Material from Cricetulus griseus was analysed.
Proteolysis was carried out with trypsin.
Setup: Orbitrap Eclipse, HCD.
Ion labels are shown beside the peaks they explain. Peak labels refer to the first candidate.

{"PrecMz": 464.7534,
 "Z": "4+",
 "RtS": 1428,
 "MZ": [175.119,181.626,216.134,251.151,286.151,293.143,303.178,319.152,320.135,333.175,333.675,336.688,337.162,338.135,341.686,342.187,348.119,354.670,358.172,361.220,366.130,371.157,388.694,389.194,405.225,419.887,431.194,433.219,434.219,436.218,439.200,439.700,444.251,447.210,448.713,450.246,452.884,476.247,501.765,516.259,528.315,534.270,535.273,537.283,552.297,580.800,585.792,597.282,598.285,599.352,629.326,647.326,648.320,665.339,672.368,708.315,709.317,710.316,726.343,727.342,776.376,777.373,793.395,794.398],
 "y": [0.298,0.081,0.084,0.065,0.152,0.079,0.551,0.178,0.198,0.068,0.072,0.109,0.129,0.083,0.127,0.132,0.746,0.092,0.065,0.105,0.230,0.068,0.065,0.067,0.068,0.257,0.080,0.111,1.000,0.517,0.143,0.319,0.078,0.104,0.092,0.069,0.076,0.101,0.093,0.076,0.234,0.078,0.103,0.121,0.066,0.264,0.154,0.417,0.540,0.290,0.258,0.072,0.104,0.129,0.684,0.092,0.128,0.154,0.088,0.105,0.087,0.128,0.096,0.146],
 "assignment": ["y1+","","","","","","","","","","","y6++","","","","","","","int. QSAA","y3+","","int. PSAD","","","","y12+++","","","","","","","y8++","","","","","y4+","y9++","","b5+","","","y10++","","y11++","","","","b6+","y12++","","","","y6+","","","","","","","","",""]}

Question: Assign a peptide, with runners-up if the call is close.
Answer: {"KLQSAAPSADSKPVDVSR": "secure, 99%"}
Apparently also in the isolation window: QAHLTNQYMQR/3 at m/z 463.90, with 303.178 y2+ | 337.162 b3+ | 434.219 y3+ | 450.246 b4+ | 597.282 y4+ | 665.339 b6+ | 793.395 b7+